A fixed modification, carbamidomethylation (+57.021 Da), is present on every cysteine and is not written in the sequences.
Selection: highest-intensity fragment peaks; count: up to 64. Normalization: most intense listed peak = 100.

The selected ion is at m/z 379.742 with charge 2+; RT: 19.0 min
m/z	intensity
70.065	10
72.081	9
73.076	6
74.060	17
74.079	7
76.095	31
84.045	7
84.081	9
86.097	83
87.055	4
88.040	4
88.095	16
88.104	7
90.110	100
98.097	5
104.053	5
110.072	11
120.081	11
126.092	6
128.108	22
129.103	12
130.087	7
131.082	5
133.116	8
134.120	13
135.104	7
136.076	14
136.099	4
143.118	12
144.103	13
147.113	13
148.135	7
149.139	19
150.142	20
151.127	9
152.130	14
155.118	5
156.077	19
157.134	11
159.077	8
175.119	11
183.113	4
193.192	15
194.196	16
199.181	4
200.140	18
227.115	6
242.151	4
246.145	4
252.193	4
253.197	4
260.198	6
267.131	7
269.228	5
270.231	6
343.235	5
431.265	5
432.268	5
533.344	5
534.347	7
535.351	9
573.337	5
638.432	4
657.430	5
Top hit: TGGLAVLK
Probability correct: 45%
Runners-up: TGGIAVLK 45%
Fragment ions for the first candidate:
72.081 V immonium
74.060 a1
84.081 K-NH3 immonium
86.097 L/I immonium
129.103 y1-H2O
130.087 y1-NH3
131.082 a2
147.113 y1
159.077 b2
242.151 internal GLA
260.198 y2
657.430 y7

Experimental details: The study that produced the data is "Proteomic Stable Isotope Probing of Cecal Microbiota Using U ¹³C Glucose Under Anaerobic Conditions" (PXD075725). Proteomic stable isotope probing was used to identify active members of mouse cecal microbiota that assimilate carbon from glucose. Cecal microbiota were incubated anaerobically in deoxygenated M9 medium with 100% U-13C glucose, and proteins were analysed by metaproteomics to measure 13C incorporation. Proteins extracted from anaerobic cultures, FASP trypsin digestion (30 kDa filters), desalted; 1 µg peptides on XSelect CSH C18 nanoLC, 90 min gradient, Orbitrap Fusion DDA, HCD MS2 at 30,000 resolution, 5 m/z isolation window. Conditions of this sample: organism: mouse cecal microbiota; treatment: 100% U-13C glucose labelling; medium: deoxygenated M9 medium with 0.3 g/L sodium thioglycolate; setting: anaerobic incubation. The proteins were cleaved with trypsin. Instrument and fragmentation method: Orbitrap Fusion Lumos, HCD.